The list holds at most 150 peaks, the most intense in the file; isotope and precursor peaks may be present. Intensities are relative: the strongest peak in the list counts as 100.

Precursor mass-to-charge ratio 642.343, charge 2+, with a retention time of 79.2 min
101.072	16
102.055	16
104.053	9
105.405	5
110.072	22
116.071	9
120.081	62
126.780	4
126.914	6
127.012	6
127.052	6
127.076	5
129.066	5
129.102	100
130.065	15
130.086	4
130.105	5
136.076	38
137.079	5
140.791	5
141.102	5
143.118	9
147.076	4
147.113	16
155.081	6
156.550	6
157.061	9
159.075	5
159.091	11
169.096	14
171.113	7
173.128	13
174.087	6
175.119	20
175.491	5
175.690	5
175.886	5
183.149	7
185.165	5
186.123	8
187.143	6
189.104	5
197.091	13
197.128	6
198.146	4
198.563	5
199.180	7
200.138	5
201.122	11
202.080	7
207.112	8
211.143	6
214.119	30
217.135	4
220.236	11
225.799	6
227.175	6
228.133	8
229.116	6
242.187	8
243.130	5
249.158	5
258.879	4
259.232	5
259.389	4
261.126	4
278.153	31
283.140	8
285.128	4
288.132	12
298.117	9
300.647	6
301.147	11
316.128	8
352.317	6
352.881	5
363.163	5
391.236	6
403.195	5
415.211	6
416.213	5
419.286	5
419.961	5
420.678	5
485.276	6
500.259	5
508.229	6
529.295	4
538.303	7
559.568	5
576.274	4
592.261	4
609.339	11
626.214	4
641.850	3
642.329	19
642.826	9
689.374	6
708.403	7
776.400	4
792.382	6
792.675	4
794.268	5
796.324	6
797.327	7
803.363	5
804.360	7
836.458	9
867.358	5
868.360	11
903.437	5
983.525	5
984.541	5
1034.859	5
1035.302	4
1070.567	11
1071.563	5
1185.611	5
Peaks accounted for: 278.153 [y2+ +KM], 391.236 [y3+ +L], 538.303 [y4+ +F], 609.339 [y5+ +A], 708.403 [y6+ +V], 836.458 [y7+ +Q], 983.525 [y8+ +F], 1070.567 [y9+ +S], 214.119 [b2+ +VN], 301.147 [b3+ +S], 576.274 [b5+ +FQ], 261.126 [y2-NH3+], 197.091 [b2-NH3+], 283.140 [b3-H2O+], 186.123 [a2+], 363.163 [internal SFQ], 101.072 [imm(Q)], 104.053 [imm(M)], 120.081 [imm(F)], 1071.563 [y9+ isotope]
Possible sequences:
- VNSFQVAFLKM	99%
Modified residues: none | Formula: C60H94N14O15S | Calculated monoisotopic mass: 1282.6744 Da | Matched intensity: 25% | Bonds covered: 8 of 10 | Protein match: E3 ubiquitin-protein ligase E3D (UBE3D, Q7Z6J8) | Residues: 379-389 | Neutral mass: 1282.671 Da | Order not shown by the fragments: V1-N2, K10-M11

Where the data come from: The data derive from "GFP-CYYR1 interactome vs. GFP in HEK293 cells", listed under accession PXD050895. The sample was taken from Homo sapiens. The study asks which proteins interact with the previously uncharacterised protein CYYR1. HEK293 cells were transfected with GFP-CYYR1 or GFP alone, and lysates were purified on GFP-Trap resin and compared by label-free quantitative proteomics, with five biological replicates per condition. Recorded for this sample: strain: HEK293; material: cell lysate; extract: GFP-Trap affinity pull-down. The protease here was trypsin. Acquired on Q Exactive HF-X with HCD.